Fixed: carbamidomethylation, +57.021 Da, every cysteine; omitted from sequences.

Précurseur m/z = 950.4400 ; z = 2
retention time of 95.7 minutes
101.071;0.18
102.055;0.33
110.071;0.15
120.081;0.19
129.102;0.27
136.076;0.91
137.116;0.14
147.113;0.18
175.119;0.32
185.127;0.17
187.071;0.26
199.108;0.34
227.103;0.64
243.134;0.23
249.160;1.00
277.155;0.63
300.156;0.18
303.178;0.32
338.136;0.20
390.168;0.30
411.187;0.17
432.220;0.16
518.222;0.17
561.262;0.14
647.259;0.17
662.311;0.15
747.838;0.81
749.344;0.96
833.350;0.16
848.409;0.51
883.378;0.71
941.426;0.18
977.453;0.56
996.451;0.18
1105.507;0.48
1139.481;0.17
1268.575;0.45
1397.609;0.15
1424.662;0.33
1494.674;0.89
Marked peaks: 175.119 is y1, 303.178 is y2, 432.220 is y3, 561.262 is y4, 662.311 is y5, 749.344 is y6, 848.409 is y7, 977.453 is y8, 1105.507 is y9, 1268.575 is y10, 1397.609 is y11, 1494.674 is y12, 747.838 is y12 2+, 277.155 is b2, 249.160 is a2, 941.426 is precursor-NH3 2+, 199.108 is int PE-CO, 227.103 is int PE, 390.168 is int PEY, 518.222 is int YQPE, 101.071 is Q immonium, 102.055 is E immonium, 136.076 is Y immonium
Shortlist:
1. LYQPEYQEVSTEEQR via the M+1 peak, probability 70%
2. LYQ[+0.9840]PEYQEVSTEEQR, probability 15%
Species: Homo sapiens
Observed mass: 1898.865 Da (M+1 peak)

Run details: Species: Homo sapiens. Sample details: material: formalin-fixed paraffin-embedded tumor tissue; clinical group: diffuse large B-cell lymphoma; mixed: patient tumor and super-SILAC cell line standard; extract: tryptic peptides, strong anion exchange fractionation. Protease: trypsin. Ion dissociation was performed by HCD.